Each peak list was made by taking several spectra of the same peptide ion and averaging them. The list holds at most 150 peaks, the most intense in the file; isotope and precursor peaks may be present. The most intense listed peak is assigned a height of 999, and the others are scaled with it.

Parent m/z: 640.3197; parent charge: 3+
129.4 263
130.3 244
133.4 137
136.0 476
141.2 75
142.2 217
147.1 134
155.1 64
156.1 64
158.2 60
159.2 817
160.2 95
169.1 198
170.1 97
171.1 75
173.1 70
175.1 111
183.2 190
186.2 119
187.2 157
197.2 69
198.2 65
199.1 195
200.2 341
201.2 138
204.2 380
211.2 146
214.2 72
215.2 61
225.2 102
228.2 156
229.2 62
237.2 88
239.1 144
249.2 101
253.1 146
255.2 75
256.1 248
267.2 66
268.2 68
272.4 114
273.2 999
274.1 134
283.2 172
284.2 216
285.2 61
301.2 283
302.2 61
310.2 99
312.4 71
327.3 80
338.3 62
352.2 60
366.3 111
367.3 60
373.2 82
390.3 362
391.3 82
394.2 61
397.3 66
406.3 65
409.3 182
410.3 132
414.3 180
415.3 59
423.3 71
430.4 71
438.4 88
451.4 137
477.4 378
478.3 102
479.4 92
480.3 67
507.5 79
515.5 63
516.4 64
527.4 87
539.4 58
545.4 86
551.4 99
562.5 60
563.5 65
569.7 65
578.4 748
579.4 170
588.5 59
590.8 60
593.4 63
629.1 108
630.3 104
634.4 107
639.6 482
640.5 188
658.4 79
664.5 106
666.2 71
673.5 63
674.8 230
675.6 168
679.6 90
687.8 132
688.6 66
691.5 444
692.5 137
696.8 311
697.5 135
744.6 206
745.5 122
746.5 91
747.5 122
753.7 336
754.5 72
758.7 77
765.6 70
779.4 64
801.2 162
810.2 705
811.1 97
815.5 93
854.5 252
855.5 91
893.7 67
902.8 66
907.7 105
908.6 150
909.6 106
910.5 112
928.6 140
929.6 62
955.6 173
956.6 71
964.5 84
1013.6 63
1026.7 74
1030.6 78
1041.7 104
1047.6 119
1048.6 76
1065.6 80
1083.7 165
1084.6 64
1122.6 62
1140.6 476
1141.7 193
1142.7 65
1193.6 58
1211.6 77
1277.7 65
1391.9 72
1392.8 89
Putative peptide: NWILDHGGATYITSWGK (prob. 0.99)
PTMs: none
Elemental formula: C89H127N23O25
Calculated monoisotopic mass: 1917.9373 Da
Bond coverage: 15 of 16
Order taken from the database: N1-W2
Fragment matches: Imm-Y 136.0; y1 147.1; Imm-W 159.2; y2-H2O 186.2; y2-NH3 187.2; y2 204.2; a2 273.2; b2-H2O 283.2; b2-NH3 284.2; b2 301.2; y3-NH3 373.2; y3 390.3; y3 iso1 391.3; b3-NH3 397.3; b3 414.3; b3 iso1 415.3; b8-H2O++ 438.4; y4 477.4; b4 527.4; y5 578.4; y5 iso1 579.4; prec-H2O+++ 634.4; y6-H2O 673.5; y6 691.5; y6 iso1 692.5; y13++ 696.8; y14++ 753.7; b14++ 765.6; b6 779.4; y15++ 810.2; y7 854.5; y7 iso1 855.5; y8 955.6; y8 iso1 956.6; b9 964.5; y9 1026.7; b10 1065.6; y10 1083.7; y10 iso1 1084.6; y11-H2O 1122.6; y11 1140.6; y11 iso1 1141.7; b11-NH3 1211.6; y12 1277.7; y13 1392.8

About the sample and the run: The sample was taken from Zea mays. These are HCD spectra. Fragment m/z values are accurate only to about 0.5.